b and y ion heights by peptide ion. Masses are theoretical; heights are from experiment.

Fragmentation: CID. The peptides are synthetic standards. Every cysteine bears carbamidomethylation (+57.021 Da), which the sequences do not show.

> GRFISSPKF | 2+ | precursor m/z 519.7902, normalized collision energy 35
#1 166.086(21) "y1"
#2 214.130(6) "b2"
#3 237.645(2) "b4(2+)"
#4 281.161(1) "b5(2+)"
#5 283.153(1) "y5(2+)"
#6 294.181(9) "y2"
#7 361.198(3) "b3"
#8 373.203(12) "b7(2+)"
#9 391.234(23) "y3"
#10 413.229(30) "y7(2+)"
#11 437.251(25) "b8(2+)"
#12 474.282(25) "b4"
#13 478.266(5) "y4"
#14 491.279(9) "y8(2+)"
#15 561.314(15) "b5"
#16 565.298(2) "y5"
#17 648.346(100) "b6"
#18 678.382(1) "y6"
#19 745.399(11) "b7"
#20 825.451(39) "y7"
#21 873.494(24) "b8"

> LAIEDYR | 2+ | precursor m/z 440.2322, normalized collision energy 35
#1 175.119(1) "y1"
#2 185.128(27) "b2"
#3 298.213(9) "b3"
#4 338.182(29) "y2"
#5 348.172(43) "y5(2+)"
#6 383.690(1) "y6(2+)"
#7 427.255(5) "b4"
#8 453.209(11) "y3"
#9 542.282(20) "b5"
#10 582.252(42) "y4"
#11 695.336(100) "y5"
#12 705.345(1) "b6"
#13 766.373(12) "y6"

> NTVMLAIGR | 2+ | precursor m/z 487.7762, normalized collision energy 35
#1 175.119(10) "y1"
#2 216.098(34) "b2"
#3 232.140(21) "y2"
#4 265.176(1) "y5(2+)"
#5 315.166(32) "b3"
#6 345.224(25) "y3"
#7 380.231(5) "y7(2+)"
#8 416.262(42) "y4"
#9 430.755(14) "y8(2+)"
#10 446.207(19) "b4"
#11 529.346(34) "y5"
#12 559.291(16) "b5"
#13 630.328(16) "b6"
#14 660.386(100) "y6"
#15 743.412(13) "b7"
#16 759.455(57) "y7"
#17 800.433(4) "b8"
#18 860.502(1) "y8"

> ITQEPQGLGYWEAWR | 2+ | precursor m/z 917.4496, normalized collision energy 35
#1 343.198(4) "b3"
#2 361.198(5) "y2"
#3 432.235(8) "y3"
#4 472.240(18) "b4"
#5 540.767(1) "y8(2+)"
#6 561.278(11) "y4"
#7 569.277(1) "y9(2+)"
#8 569.293(1) "b5"
#9 633.307(1) "y10(2+)"
#10 681.833(30) "y11(2+)"
#11 697.352(7) "b6"
#12 746.354(4) "y12(2+)"
#13 747.357(22) "y5"
#14 754.373(6) "b7"
#15 810.384(22) "y13(2+)"
#16 860.908(8) "y14(2+)"
#17 867.457(36) "b8"
#18 910.421(9) "y6"
#19 924.479(1) "b9"
#20 967.442(73) "y7"
#21 1080.526(9) "y8"
#22 1087.542(10) "b10"
#23 1137.548(21) "y9"
#24 1265.606(3) "y10"
#25 1273.621(7) "b11"
#26 1362.659(100) "y11"
#27 1402.664(5) "b12"
#28 1473.701(5) "b13"
#29 1491.702(12) "y12"
#30 1619.760(1) "y13"
#31 1659.780(6) "b14"
#32 1720.808(1) "y14"

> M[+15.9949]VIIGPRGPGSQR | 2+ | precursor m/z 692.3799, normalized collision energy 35
#1 247.111(32) "b2"
#2 301.156(4) "y6(2+)"
#3 303.178(20) "y2"
#4 360.195(63) "b3"
#5 390.210(14) "y3"
#6 392.231(3) "b7(2+)"
#7 420.742(9) "b8(2+)"
#8 427.733(5) "y8(2+)"
#9 447.231(37) "y4"
#10 456.244(37) "y9(2+)"
#11 469.268(13) "b9(2+)"
#12 473.279(15) "b4"
#13 497.779(4) "b10(2+)"
#14 512.786(29) "y10(2+)"
#15 530.301(23) "b5"
#16 541.295(52) "b11(2+)"
#17 544.284(27) "y5"
#18 569.328(50) "y11(2+)"
#19 601.305(100) "y6"
#20 605.324(36) "b12(2+)"
#21 618.862(94) "y12(2+)"
#22 627.353(75) "b6"
#23 757.406(6) "y7"
#24 783.455(64) "b7"
#25 840.476(26) "b8"
#26 854.459(20) "y8"
#27 911.481(20) "y9"
#28 937.529(20) "b9"
#29 994.550(11) "b10"
#30 1024.565(9) "y10"
#31 1081.582(20) "b11"
#32 1137.649(8) "y11"
#33 1209.641(53) "b12"

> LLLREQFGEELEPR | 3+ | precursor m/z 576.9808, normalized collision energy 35
#1 175.119(1) "y1"
#2 201.111(1) "y3(2+)"
#3 227.175(8) "b2"
#4 248.684(1) "b4(2+)"
#5 257.653(1) "y4(2+)"
#6 272.172(27) "y2"
#7 313.205(1) "b5(2+)"
#8 322.174(2) "y5(2+)"
#9 340.259(1) "b3"
#10 377.235(2) "b6(2+)"
#11 386.695(2) "y6(2+)"
#12 401.214(20) "y3"
#13 415.206(2) "y7(2+)"
#14 450.769(7) "b7(2+)"
#15 479.279(6) "b8(2+)"
#16 488.740(6) "y8(2+)"
#17 496.361(3) "b4"
#18 514.298(29) "y4"
#19 543.801(22) "b9(2+)"
#20 608.322(23) "b10(2+)"
#21 617.291(1) "y10(2+)"
#22 625.403(3) "b5"
#23 643.341(23) "y5"
#24 664.864(19) "b11(2+)"
#25 695.341(8) "y11(2+)"
#26 729.385(19) "b12(2+)"
#27 751.884(100) "y12(2+)"
#28 753.462(23) "b6"
#29 772.384(8) "y6"
#30 777.912(1) "b13(2+)"
#31 808.426(4) "y13(2+)"
#32 829.405(16) "y7"
#33 900.530(7) "b7"
#34 957.552(4) "b8"
#35 976.473(3) "y8"
#36 1086.594(3) "b9"
#37 1104.532(1) "y9"
#38 1215.637(2) "b10"
#39 1233.575(1) "y10"
#40 1328.721(1) "b11"

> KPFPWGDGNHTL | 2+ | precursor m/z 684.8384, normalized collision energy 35
#1 226.155(12) "b2"
#2 233.150(3) "y2"
#3 357.164(3) "y7(2+)"
#4 357.192(3) "b6(2+)"
#5 370.208(3) "y3"
#6 373.223(11) "b3"
#7 443.216(1) "b8(2+)"
#8 450.204(4) "y8(2+)"
#9 470.276(2) "b4"
#10 484.251(2) "y4"
#11 498.730(7) "y9(2+)"
#12 500.238(3) "b9(2+)"
#13 541.273(17) "y5"
#14 568.767(22) "b10(2+)"
#15 572.265(21) "y10(2+)"
#16 619.291(100) "b11(2+)"
#17 620.791(8) "y11(2+)"
#18 656.300(20) "y6"
#19 656.355(20) "b5"
#20 713.321(7) "y7"
#21 713.377(7) "b6"
#22 828.404(23) "b7"
#23 885.425(1) "b8"
#24 899.401(1) "y8"
#25 996.453(21) "y9"
#26 999.468(7) "b9"
#27 1136.527(5) "b10"
#28 1143.522(9) "y10"
#29 1237.575(1) "b11"
#30 1240.575(4) "y11"

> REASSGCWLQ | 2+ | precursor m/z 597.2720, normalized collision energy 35
#1 260.160(14) "y2"
#2 266.130(1) "b5(2+)"
#3 286.151(3) "b2"
#4 357.188(6) "b3"
#5 374.656(1) "b7(2+)"
#6 444.220(8) "b4"
#7 446.240(9) "y3"
#8 467.695(18) "b8(2+)"
#9 524.237(64) "b9(2+)"
#10 531.252(9) "b5"
#11 588.274(37) "b6"
#12 606.270(1) "y4"
#13 663.292(4) "y5"
#14 748.304(21) "b7"
#15 750.324(6) "y6"
#16 837.356(5) "y7"
#17 908.393(2) "y8"
#18 934.384(48) "b8"
#19 1037.436(1) "y9"
#20 1047.468(100) "b9"